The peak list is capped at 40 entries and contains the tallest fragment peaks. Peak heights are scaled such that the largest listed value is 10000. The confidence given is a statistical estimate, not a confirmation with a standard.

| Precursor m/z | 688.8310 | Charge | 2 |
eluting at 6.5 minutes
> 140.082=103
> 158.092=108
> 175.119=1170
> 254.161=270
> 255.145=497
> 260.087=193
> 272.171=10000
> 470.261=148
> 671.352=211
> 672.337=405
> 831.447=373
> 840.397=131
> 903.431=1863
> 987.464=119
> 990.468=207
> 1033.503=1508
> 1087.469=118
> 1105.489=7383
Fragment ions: y1-NH3+ = 158.092; y1+ = 175.119; y2-H2O+ = 254.161; y2-NH3+ = 255.145; b3+ = 260.087; y2+ = 272.171; y7-NH3+ = 840.397; y8-NH3+ = 987.464; b9+ = 990.468; b10-H2O+ = 1087.469; b10+ = 1105.489
What it could be:
  SDGLFAQDRDPR	90%
Formula: C57H89N19O21
Explained intensity: 81%
Neutral mass: 1375.647 Da
Order taken from the database: S1-G3, L4-R9

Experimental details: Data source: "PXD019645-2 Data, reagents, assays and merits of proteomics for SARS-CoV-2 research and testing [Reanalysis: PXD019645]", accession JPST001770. Proteolysis: trypsin. These spectra were measured on Orbitrap Fusion Lumos.